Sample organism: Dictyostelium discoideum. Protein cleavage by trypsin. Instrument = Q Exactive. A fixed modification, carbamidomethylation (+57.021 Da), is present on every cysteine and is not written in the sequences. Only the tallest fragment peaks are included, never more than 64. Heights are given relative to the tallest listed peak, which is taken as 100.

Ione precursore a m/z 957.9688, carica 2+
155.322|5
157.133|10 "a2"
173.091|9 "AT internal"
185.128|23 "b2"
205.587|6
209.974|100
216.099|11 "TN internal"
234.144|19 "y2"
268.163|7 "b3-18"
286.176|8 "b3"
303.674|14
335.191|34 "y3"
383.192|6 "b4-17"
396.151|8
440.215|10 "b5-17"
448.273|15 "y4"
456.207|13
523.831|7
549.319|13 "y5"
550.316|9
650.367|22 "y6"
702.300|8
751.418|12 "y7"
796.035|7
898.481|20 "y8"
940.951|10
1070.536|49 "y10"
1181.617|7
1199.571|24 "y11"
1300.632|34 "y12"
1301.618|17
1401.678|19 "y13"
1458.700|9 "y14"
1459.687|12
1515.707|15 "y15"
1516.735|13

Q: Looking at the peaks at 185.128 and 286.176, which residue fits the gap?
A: The gap equals 101.048 and corresponds to threonine (T), which has a residue mass of 101.048.

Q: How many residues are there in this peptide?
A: 19 residues long.

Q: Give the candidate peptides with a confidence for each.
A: LATNGGTTEGDFTTTLTSK
Match confidence: almost certain
Close rivals: none

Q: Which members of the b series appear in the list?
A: b2 and b3.

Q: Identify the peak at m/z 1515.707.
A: Peak at m/z 1515.707, assigned y15: the last 15 residues (GGTTEGDFTTTLTSK), charge 1+.

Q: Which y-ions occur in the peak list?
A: y2, y3, y4, y5, y6, y7, y8, y10, y11, y12, y13, y14 and y15.

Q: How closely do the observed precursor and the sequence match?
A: Referenced to the computed m/z of 957.9682, the error is +0.6 ppm.